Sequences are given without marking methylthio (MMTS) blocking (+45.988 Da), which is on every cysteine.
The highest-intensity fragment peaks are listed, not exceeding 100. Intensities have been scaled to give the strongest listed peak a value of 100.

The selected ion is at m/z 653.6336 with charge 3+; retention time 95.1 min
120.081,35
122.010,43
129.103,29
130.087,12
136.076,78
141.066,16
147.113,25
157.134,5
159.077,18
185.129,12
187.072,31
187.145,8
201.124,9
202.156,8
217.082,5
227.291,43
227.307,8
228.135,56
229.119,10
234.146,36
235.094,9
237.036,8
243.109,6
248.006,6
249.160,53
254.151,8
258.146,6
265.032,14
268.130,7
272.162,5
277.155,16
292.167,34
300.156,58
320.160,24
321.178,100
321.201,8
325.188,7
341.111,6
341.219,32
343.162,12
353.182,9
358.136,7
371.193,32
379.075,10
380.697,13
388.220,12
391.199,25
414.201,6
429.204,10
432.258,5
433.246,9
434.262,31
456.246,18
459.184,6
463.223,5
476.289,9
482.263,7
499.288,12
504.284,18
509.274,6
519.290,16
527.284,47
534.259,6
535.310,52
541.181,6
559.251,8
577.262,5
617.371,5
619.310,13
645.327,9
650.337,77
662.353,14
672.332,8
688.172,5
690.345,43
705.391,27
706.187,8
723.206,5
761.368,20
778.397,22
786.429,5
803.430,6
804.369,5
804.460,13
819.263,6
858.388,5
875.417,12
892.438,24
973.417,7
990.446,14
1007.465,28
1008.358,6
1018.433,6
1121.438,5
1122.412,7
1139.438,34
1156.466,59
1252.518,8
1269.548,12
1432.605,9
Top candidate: ADLAK(fo)YICDNQDTISSK
Reliability: probable, 90%
Modified residues: formylation on K5
Formula: C81H131N21O31S2
Matched intensity: 75%
Protein match: Albumin (ALB, P02769)
Protein's organism: Bos taurus
Precursor neutral mass: 1957.879 Da
Order not shown by the fragments: A1-D2
Ions assigned: y_1-H2O = 129.10 | y_1-NH3 = 130.09 | immonium Y = 136.08 | y_1 = 147.11 | internal LA-CO = 157.13 | a_2 = 159.08 | internal LA = 185.13 | b_2 = 187.07 | internal IS = 201.12 | internal DT = 217.08 | internal AK(fo) = 228.14 | internal DL = 229.12 | y_2 = 234.15 | internal CD-CO = 237.04 | internal NQ = 243.11 | internal YI-CO = 249.16 | internal CD = 265.03 | a_3 = 272.16 | internal YI = 277.16 | internal K(fo)Y-CO = 292.17 | b_3 = 300.16 | internal K(fo)Y = 320.16 | y_3 = 321.18 | internal LAK(fo) = 341.22 | b_4-H2O = 353.18 | internal DNQ = 358.14 | b_4 = 371.19 | internal CDN = 379.08 | y_7-H2O++ = 380.70 | internal AK(fo)Y = 391.20 | internal K(fo)YI = 433.25 | y_4 = 434.26 | internal DLAK(fo) = 456.25 | internal NQDT = 459.18 | a_5 = 499.29 | internal LAK(fo)Y = 504.28 | b_5-H2O = 509.27 | b_5 = 527.28 | y_5 = 535.31 | internal YICD = 541.18 | y_6 = 650.34 | a_6 = 662.35 | b_6-H2O = 672.33 | b_6 = 690.35 | y_7-NH3 = 761.37 | y_7 = 778.40 | b_7 = 803.43 | y_8-NH3 = 875.42 | y_8 = 892.44 | y_9-NH3 = 990.45 | y_9 = 1007.47 | y_10-NH3 = 1139.44 | y_10 = 1156.47 | y_11-NH3 = 1252.52 | y_11 = 1269.55 | y_12 = 1432.61

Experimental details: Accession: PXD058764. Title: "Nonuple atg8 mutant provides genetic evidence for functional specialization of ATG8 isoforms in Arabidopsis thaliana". Origin (species): Arabidopsis thaliana. Experimental condition: strain: Col-0; material: seedlings, 7-day-old; extract: streptavidin pull-down of biotinylated proteins, on-bead trypsin digest. Protein cleavage by trypsin. Mass spectrometer: Orbitrap Exploris 480. Fragmentation method: HCD.